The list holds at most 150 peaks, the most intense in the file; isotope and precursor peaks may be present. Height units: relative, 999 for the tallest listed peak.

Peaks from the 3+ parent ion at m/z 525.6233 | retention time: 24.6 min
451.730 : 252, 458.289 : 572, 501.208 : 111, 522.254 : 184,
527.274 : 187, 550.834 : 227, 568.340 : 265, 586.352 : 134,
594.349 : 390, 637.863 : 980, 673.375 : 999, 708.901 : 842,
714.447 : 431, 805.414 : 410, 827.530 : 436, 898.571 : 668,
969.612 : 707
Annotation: y4 at 458.29; y10++ at 550.83; y5-H2O at 568.34; y5 at 586.35; y11++ at 594.35; y12++ at 637.86; y13++ at 673.38; y14++ at 708.90; y6 at 714.45; y7 at 827.53; y8 at 898.57; y9 at 969.61
Peptide call: SAAASSMAALKQPTIK
Reliability: 99%
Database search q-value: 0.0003; Observed mass: 1573.848 Da

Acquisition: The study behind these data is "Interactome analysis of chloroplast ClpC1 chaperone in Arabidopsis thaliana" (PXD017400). Sample organism: Arabidopsis thaliana. Proteins were proteolysed with trypsin. Run on Q Exactive.